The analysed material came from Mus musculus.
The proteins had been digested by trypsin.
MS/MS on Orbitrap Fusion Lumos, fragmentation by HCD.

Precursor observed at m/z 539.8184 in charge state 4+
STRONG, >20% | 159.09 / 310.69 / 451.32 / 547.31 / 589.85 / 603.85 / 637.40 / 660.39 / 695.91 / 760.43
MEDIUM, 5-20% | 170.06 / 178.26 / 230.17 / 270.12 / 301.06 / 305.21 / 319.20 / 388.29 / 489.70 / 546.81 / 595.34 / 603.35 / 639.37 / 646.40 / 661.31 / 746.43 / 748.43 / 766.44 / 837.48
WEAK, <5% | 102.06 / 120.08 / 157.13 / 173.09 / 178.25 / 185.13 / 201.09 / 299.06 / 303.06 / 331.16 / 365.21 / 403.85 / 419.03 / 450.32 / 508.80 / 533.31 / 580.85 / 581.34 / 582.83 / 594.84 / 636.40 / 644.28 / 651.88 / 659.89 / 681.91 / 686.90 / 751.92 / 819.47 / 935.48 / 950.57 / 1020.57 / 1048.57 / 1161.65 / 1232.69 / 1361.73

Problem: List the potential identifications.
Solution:
  QRNFDK(tmtpro)ILAEWK(tmtpro)	0.99

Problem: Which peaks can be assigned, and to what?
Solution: 451.32 is y1, 637.40 is y2, 319.20 is y2++, 766.44 is y3, 837.48 is y4, 950.57 is y5, 661.31 is b5, 331.16 is b5++, 547.31 is b6++, 365.21 is b6+++, 603.85 is b7++, 660.39 is b8++, 695.91 is b9++, 760.43 is b10++, 310.69 is y2-NH3++, 748.43 is y3-H2O, 819.47 is y4-H2O, 644.28 is b5-NH3, 594.84 is b7-H2O++, 595.34 is b7-NH3++, 651.88 is b8-NH3++, 686.90 is b9-H2O++, 751.92 is b10-NH3++, 157.13 is int. LA-CO, 173.09 is int. AE-CO, 185.13 is int. LA, 201.09 is int. AE, 102.06 is immonium E, 120.08 is immonium F, 159.09 is immonium W, 305.21 is intact tag

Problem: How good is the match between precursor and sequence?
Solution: Referenced to the computed m/z of 539.8173, the error is +2.1 ppm.

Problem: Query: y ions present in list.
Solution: y1, y2, y3, y4 and y5.

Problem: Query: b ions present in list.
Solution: b5, b6, b7, b8, b9 and b10.

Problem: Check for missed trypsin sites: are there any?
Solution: The number of missed sites is 2: after R2 and K6.